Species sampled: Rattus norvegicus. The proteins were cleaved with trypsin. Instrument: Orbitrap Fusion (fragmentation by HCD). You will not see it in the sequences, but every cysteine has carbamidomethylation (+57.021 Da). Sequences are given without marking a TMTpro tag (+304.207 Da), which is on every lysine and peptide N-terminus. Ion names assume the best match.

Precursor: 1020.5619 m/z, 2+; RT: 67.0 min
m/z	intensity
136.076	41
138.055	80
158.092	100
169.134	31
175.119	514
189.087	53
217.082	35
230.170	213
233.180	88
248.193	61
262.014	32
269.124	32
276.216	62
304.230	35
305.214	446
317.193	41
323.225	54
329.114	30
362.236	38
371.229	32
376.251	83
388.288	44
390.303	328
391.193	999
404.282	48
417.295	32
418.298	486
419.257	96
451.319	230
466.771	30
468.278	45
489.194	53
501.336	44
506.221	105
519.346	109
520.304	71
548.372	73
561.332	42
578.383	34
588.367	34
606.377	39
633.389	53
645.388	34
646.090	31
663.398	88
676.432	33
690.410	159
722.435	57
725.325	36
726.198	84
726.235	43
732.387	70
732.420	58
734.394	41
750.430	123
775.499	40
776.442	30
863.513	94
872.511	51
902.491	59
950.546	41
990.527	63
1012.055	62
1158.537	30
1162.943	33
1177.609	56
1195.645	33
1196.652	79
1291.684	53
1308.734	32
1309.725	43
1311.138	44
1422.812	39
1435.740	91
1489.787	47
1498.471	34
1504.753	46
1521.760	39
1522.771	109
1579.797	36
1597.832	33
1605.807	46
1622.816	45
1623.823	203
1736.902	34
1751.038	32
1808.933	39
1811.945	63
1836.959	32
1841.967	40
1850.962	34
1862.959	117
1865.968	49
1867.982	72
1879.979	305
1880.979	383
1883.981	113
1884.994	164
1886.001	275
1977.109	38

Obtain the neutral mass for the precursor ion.
Multiplying (m/z − 1.00728) by 2 gives a neutral mass of 2039.109 Da.

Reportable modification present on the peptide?
No modification to report.

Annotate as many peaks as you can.
175.12 y1; 391.19 y3; 506.22 y4; 732.39 y6; 902.49 y8; 1177.61 y11; 1521.76 y15; 1622.82 y16; 418.30 b1; 519.35 b2; 606.38 b3; 663.40 b4; 750.43 b5; 863.51 b6; 950.55 b7; 1195.65 b10; 1308.73 b11; 158.09 y1-NH3; 489.19 y4-NH3; 1504.75 y15-NH3; 1605.81 y16-NH3; 501.34 b2-H2O; 588.37 b3-H2O; 645.39 b4-H2O; 732.42 b5-H2O; 390.30 a1; 578.38 a3; 722.44 a5; 1012.06 precursor-NH3^2+; 189.09 int. TS; 217.08 int. SE; 371.23 int. SGIL; 305.21 intact tag

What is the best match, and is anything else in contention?
LTSGSLSTSGILLDSER
Est. probability: 99%

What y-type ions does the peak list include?
y1, y3, y4, y6, y8, y11, y15 and y16.

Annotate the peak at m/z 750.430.
For m/z 750.430, the assignment is b5: the first 5 residues (LTSGS), charge 1+.

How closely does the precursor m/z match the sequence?
From the calculated m/z, 1020.5608, an error of +1.0 ppm follows.

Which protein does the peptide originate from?
DENN domain-containing protein 5A (Dennd5a, G3V7Q0), residues 832 to 848.